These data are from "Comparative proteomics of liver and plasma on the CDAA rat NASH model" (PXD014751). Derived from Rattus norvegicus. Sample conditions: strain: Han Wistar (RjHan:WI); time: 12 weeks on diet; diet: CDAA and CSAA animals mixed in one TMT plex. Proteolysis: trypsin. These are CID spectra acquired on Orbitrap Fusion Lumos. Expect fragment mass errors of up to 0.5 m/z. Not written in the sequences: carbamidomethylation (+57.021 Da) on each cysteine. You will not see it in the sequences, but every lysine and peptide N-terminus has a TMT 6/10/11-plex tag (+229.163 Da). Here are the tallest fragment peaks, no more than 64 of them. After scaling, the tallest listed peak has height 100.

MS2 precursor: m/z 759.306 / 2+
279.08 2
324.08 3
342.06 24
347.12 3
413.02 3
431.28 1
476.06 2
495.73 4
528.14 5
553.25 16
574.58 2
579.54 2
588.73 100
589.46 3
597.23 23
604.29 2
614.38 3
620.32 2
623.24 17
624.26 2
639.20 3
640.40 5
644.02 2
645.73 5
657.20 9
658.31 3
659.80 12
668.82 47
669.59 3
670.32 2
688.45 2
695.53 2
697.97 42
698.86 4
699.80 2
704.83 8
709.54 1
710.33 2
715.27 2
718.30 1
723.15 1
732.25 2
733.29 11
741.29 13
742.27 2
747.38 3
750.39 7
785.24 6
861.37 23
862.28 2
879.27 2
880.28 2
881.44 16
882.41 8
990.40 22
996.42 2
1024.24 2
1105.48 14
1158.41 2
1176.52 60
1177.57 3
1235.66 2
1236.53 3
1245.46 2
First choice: DCDLQEDACY
Conf.: 0.99
Molecular formula: C58[13C]4H93N14[15N]O25S2 | Theoretical neutral mass: 1516.6013 Da | Matched intensity: 34% | From protein: CCHC-type zinc finger nucleic acid binding protein (Cnbp, P62634) | Protein positions: 66-75 | Organism: Rattus norvegicus | Stretches of unproven order: D1-L4, C9-Y10
Identified fragments: 1176.52 = b8 | 342.06 = y2 | 861.37 = b5 | 990.40 = b6 | 1105.48 = b7 | 733.29 = b4 | 657.20 = y5 | 750.39 = p-H2O²⁺ | 785.24 = y6 | 528.14 = y4 | 324.08 = y2-H2O | 413.02 = y3 | 658.31 = y5 iso1 | 639.20 = y5-H2O | 1177.57 = b8 iso1 | 996.42 = y8-NH3 | 862.28 = b5 iso1